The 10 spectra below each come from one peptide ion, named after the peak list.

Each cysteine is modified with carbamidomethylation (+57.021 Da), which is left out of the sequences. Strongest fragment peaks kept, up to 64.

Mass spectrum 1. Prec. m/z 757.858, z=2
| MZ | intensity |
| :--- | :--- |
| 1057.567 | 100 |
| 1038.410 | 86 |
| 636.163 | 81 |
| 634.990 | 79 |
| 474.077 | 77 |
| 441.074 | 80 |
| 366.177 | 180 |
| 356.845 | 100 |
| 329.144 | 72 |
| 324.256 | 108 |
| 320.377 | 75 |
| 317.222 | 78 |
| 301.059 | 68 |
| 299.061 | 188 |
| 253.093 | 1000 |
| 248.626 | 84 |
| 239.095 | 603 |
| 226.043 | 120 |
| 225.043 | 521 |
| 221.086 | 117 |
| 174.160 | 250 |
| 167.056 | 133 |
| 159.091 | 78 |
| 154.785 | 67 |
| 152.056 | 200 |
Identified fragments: 253.093: b2+; 317.222: y3+; 366.177: b3+
Ranked matches:
1. DHIYNMFNYLGK (0.90)
Theoretical neutral mass: 1513.7024 Da; Share of listed intensity explained: 28%

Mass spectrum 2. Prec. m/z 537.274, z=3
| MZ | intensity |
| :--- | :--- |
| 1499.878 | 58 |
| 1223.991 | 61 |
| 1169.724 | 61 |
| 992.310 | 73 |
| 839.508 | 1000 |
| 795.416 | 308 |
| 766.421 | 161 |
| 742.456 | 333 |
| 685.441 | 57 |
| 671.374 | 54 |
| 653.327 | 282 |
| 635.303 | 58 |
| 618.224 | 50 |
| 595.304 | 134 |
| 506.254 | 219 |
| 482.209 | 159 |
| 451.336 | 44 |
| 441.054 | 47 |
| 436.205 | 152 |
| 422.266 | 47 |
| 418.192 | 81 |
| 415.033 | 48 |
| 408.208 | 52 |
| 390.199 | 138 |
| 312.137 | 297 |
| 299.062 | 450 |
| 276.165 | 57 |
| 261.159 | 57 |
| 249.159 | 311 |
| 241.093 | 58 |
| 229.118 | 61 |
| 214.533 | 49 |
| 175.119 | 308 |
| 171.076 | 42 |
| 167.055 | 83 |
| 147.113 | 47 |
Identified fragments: 175.119: y1+; 276.165: y2+; 506.254: y4+; 635.303: y5-H2O+; 653.327: y5+; 766.421: y6+
Ranked matches:
1. AQDSTDLIIFTETR (0.90)
Theoretical neutral mass: 1608.7995 Da; Share of listed intensity explained: 20%

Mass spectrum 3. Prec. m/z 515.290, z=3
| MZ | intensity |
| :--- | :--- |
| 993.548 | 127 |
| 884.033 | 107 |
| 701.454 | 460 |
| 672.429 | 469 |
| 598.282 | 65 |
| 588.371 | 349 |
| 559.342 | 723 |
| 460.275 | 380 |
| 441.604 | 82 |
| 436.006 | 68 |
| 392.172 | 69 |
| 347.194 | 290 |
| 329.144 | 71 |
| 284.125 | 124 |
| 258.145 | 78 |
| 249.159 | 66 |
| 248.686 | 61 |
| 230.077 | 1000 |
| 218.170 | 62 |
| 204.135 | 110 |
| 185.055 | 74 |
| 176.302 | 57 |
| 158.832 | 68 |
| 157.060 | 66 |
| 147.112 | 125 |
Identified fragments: 147.112: y1+; 258.145: a3+; 347.194: y3+; 460.275: y4+; 559.342: y5+; 672.429: y6+
Ranked matches:
1. VGEATETALIVLAEK (0.90)
Theoretical neutral mass: 1542.8505 Da; Share of listed intensity explained: 40%

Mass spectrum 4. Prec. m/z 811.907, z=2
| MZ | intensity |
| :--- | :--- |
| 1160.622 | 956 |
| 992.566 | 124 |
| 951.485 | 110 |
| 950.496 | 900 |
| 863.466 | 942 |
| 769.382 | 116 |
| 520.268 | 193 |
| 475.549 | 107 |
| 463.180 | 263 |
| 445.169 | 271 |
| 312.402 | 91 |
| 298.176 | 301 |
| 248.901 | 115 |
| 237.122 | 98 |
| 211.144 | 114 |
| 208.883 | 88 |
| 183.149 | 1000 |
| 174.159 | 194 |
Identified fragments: 183.149: int. PI-CO; 211.144: int. PI; 298.176: int. PIS; 445.169: b4-H2O+; 463.180: b4+; 520.268: y5+; 863.466: y8+; 950.496: y9+; 1160.622: y11+
Ranked matches:
1. [Gln->pyro-Glu]-QSYTPISPFVSTANK (0.90)
Theoretical neutral mass: 1621.7988 Da; Share of listed intensity explained: 83%

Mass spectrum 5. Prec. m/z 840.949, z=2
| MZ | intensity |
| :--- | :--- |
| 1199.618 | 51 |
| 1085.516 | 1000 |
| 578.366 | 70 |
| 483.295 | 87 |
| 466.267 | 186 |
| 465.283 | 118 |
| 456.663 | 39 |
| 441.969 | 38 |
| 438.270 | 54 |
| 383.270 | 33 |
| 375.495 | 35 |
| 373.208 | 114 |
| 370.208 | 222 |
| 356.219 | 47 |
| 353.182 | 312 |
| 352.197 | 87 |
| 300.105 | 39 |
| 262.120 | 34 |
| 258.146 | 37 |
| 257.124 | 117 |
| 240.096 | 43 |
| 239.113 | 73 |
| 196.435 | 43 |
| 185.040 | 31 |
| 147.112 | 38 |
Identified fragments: 147.112: y1+; 239.113: b2-H2O+; 240.096: b2-NH3+; 257.124: b2+; 258.146: y2-NH3+; 352.197: b3-H2O+; 353.182: b3-NH3+; 370.208: b3+; 465.283: b4-H2O+; 466.267: b4-NH3+; 483.295: b4+; 578.366: b5-H2O+; 1085.516: y10+
Ranked matches:
1. QQLIIPGNNAEEVQK (0.90)
Theoretical neutral mass: 1679.8842 Da; Share of listed intensity explained: 81%

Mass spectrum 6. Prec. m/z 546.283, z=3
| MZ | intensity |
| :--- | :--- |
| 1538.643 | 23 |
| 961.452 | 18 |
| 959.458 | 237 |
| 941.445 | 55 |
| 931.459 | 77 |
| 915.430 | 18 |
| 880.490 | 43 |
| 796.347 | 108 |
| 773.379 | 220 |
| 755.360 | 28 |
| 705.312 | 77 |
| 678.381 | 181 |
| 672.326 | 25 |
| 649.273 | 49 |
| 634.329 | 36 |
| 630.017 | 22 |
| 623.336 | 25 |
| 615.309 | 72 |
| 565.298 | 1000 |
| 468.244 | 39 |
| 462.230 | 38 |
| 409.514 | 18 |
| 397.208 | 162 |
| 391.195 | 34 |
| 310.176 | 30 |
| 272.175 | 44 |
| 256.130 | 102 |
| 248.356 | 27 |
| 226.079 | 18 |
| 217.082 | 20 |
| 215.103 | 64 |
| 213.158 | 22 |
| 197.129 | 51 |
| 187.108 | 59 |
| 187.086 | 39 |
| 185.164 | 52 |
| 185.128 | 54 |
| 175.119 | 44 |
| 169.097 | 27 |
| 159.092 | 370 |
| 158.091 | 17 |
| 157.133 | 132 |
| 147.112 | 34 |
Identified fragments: 147.112: y1+; 159.092: imm. W; 169.097: int. PA; 256.130: int. PAS; 310.176: y2+; 397.208: y3+; 468.244: y4+; 565.298: y5+; 615.309: b5+; 672.326: b6+; 678.381: y6+; 755.360: b7-H2O+; 773.379: b7+; 931.459: a8+; 941.445: b8-H2O+; 959.458: b8+
Ranked matches:
1. IRTEDGTWLPASYK (0.99)
Theoretical neutral mass: 1635.8257 Da; Share of listed intensity explained: 70%

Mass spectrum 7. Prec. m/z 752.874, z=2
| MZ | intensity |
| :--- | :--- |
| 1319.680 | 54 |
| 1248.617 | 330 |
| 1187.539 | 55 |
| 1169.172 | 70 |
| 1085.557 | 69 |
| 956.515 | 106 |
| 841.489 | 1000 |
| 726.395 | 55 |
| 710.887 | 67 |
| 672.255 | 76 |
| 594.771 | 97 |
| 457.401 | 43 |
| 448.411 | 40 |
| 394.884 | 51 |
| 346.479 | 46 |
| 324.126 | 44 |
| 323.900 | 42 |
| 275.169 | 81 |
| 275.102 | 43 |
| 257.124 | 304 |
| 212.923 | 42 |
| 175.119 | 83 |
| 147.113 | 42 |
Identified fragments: 175.119: y1+; 257.124: b3+; 841.489: y7+; 956.515: y8+; 1085.557: y9+; 1248.617: y10+
Ranked matches:
1. GAQYEDPQTLNLR (0.90)
Theoretical neutral mass: 1503.7318 Da; Share of listed intensity explained: 67%

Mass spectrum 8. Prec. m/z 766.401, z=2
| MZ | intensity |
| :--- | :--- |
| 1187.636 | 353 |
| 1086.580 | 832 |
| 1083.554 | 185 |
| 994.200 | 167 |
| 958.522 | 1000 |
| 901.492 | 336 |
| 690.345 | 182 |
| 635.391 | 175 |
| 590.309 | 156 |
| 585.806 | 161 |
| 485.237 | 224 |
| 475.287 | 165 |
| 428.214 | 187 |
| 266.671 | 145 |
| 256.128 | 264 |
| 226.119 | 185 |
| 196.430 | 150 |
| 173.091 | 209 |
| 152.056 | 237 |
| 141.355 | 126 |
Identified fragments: 173.091: b2+; 226.119: b3-H2O+; 256.128: int. GPT; 428.214: b5-H2O+; 475.287: y4+; 485.237: b6-H2O+; 585.806: y12-NH3++; 590.309: y5+; 901.492: y8+; 958.522: y9+; 1086.580: y11+; 1187.636: y12+
Ranked matches:
1. ATATTGAGPTIDQSLK (0.90)
Theoretical neutral mass: 1530.7890 Da; Share of listed intensity explained: 75%

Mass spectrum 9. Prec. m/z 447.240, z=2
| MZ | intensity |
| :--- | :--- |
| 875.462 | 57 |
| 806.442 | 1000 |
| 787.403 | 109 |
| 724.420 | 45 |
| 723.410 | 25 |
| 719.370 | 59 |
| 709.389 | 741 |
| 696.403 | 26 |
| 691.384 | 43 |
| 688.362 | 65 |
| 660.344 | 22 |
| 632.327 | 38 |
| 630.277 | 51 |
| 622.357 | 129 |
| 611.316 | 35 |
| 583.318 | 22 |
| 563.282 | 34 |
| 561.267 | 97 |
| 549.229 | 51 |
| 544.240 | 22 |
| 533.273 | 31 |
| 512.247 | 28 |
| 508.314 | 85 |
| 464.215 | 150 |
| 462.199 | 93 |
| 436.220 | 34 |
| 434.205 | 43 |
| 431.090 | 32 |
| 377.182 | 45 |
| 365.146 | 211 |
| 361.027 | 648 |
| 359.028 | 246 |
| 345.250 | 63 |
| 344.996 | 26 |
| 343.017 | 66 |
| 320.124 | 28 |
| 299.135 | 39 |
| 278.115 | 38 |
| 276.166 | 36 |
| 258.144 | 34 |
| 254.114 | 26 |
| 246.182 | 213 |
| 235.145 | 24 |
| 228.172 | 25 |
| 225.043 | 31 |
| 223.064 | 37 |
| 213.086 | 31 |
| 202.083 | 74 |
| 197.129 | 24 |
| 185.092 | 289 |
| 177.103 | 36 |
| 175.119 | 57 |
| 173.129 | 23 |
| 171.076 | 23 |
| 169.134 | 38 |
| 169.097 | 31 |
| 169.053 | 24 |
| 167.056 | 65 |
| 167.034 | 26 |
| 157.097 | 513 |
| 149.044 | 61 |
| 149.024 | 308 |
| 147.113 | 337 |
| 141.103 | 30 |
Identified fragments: 147.113: y1+; 157.097: a2+; 185.092: b2+; 202.083: int. SN; 228.172: y2-H2O+; 246.182: y2+; 254.114: b3-H2O+; 278.115: int. NY; 299.135: int. PSN; 345.250: y3+; 365.146: int. SNY; 377.182: int. NYV; 462.199: int. PSNY; 464.215: int. SNYV; 508.314: y4+; 549.229: b5+; 561.267: int. PSNYV; 622.357: y5+; 691.384: y6-H2O+; 709.389: y6+; 806.442: y7+
Ranked matches:
1. SPSNYVVK (0.99)
Theoretical neutral mass: 892.4654 Da; Share of listed intensity explained: 61%

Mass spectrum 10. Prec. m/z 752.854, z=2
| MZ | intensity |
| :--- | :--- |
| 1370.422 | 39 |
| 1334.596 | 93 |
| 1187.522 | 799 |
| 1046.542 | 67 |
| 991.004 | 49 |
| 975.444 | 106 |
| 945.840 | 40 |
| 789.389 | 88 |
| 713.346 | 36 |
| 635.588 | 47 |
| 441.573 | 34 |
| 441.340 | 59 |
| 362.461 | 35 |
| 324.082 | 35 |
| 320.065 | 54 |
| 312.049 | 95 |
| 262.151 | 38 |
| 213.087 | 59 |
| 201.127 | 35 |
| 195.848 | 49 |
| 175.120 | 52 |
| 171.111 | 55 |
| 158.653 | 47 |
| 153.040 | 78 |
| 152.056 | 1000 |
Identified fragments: 171.111: b2+; 175.120: y1+; 262.151: y2+; 1187.522: y11+; 1334.596: y12+
Ranked matches:
1. IGFDGSVEVDHSSR (0.90)
Theoretical neutral mass: 1503.6954 Da; Share of listed intensity explained: 34%

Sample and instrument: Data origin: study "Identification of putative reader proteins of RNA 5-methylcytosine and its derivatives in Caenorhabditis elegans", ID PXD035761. organism=Caenorhabditis elegans. The proteins had been digested by trypsin. Instrument | Q Exactive. Fragment m/z values are singly charged equivalents where a charge could be assigned, and as recorded otherwise.